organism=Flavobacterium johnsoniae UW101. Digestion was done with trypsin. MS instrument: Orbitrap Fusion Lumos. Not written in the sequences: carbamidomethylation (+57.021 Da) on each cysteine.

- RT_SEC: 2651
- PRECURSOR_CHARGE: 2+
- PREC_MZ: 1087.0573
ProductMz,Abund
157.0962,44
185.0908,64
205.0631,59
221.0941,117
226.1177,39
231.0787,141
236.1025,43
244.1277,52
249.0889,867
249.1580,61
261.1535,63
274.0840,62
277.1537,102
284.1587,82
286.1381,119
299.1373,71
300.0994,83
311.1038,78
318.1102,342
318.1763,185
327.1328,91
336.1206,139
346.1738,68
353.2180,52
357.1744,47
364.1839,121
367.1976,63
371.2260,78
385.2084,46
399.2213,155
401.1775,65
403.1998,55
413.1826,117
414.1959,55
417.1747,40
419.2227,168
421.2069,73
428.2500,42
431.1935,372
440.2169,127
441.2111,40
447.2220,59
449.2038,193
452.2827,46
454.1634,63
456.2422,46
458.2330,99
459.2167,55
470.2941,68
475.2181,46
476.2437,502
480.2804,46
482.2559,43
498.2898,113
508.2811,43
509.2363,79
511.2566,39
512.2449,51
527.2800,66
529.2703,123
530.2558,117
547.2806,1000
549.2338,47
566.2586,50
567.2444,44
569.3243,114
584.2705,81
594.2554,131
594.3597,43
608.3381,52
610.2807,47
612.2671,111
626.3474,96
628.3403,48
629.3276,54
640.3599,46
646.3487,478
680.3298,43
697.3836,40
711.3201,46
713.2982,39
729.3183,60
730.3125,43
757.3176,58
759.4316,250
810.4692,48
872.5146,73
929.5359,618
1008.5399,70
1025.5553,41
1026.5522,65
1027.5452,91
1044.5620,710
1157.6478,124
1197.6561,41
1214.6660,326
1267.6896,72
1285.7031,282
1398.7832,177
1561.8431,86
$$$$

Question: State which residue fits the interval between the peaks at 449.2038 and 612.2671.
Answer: Between the peaks lies a gap of 163.0633, matching tyrosine (Y), for which the residue mass is 163.0633.

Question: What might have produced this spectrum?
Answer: M[Oxidation]TSLYYLAGIN[Deamidated]GLLVAGTGNK
Est. probability: 99%

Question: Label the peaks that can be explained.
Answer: y2 +NK = 261.1535 | y3 +G = 318.1763 | y4 +T = 419.2227 | y5 +G = 476.2437 | y6 +A = 547.2806 | y7 +V = 646.3487 | y8 +L = 759.4316 | y9 +L = 872.5146 | y10 +G = 929.5359 | y11 +N[Deamidated] = 1044.5620 | y12 +I = 1157.6478 | y13 +G = 1214.6660 | y14 +A = 1285.7031 | y15 +L = 1398.7832 | y16 +Y = 1561.8431 | b2 +M[Oxidation]T = 249.0889 | b3 +S = 336.1206 | b4 +L = 449.2038 | b5 +Y = 612.2671 | y2-NH3 = 244.1277 | y5-H2O = 458.2330 | y5-NH3 = 459.2167 | y6-H2O = 529.2703 | y6-NH3 = 530.2558 | y7-H2O = 628.3403 | y7-NH3 = 629.3276 | y11-H2O = 1026.5522 | y11-NH3 = 1027.5452 | y14-H2O = 1267.6896 | b2-CH4SO = 185.0908 | b2-H2O = 231.0787 | b3-H2O = 318.1102 | b4-CH4SO = 385.2084 | b4-H2O = 431.1935 | b5-H2O = 594.2554 | b6-H2O = 757.3176 | a2 = 221.0941 | a4 = 421.2069 | a5 = 584.2705 | int LY-CO = 249.1580 | int LY = 277.1537 | int GIN[Deamidated] = 286.1381 | int YY-CO = 299.1373 | int YY = 327.1328 | int SLY-H2O = 346.1738 | int AGIN[Deamidated] = 357.1744 | int SLY = 364.1839 | int IN[Deamidated]GL = 399.2213 | int LYY = 440.2169

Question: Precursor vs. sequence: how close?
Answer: Against the calculated m/z of 1087.0641, the error is -6.3 ppm.

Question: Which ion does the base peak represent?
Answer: Peak m/z 547.2806 -> y6: the last 6 residues (AGTGNK), charge 1+.

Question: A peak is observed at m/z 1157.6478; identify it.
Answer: m/z 1157.6478 is assigned as y12, that is, the last 12 residues (INGLLVAGTGNK), charge 1+.